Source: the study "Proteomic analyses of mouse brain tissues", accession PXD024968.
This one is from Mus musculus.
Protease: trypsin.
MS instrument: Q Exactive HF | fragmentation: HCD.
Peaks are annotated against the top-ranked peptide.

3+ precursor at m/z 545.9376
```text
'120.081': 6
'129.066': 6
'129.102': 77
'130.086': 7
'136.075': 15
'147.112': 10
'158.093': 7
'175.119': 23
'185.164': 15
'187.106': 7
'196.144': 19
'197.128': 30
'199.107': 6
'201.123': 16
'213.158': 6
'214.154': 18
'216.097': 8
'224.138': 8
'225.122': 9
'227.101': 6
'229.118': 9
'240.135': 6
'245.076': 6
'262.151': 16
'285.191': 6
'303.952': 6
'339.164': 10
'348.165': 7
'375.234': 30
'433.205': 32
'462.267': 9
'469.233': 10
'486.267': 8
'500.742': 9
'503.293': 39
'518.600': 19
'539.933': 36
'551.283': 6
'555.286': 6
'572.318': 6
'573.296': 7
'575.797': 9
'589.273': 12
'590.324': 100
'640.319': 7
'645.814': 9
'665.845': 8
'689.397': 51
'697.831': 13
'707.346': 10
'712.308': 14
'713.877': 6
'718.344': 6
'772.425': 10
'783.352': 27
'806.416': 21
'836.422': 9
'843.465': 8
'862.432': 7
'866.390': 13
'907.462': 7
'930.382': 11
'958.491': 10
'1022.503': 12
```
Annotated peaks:
175.119: y1 +R
262.151: y2 +S
375.234: y3 +L
503.293: y4 +Q
590.324: y5 +S
689.397: y6 +V
836.422: y7 +M[Oxidation]
907.462: y8 +A
1022.503: y9 +D
575.797: y10^2+ +K
640.319: y11^2+ +E
697.831: y12^2+ +D
158.093: y1-NH3
486.267: y4-NH3
572.318: y5-H2O
573.296: y5-NH3
772.425: y7-CH4SO
843.465: y8-CH4SO
958.491: y9-CH4SO
224.138: b2-H2O
225.122: b2-NH3
339.164: b3-H2O
712.308: b6-NH3
783.352: b7-NH3
930.382: b8-NH3
214.154: a2
539.933: precursor-H2O^3+
187.106: internal VS
201.123: internal LS
216.097: internal SQ
229.118: internal LD
245.076: internal DE
Best match: QLDEKDAM[Oxidation]VSQLSR (very high)
PTMs: oxidation on M8
Elemental formula: C66H114N20O26S
Theoretical neutral mass: 1634.7934 Da
Matched intensity: 57%
Cleavages seen: 12 of 13
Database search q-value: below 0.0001
Protein: Myosin-4 (Myh4, Q5SX39)
Location: 1294-1307
Residues whose order the peaks leave open: Q1-L2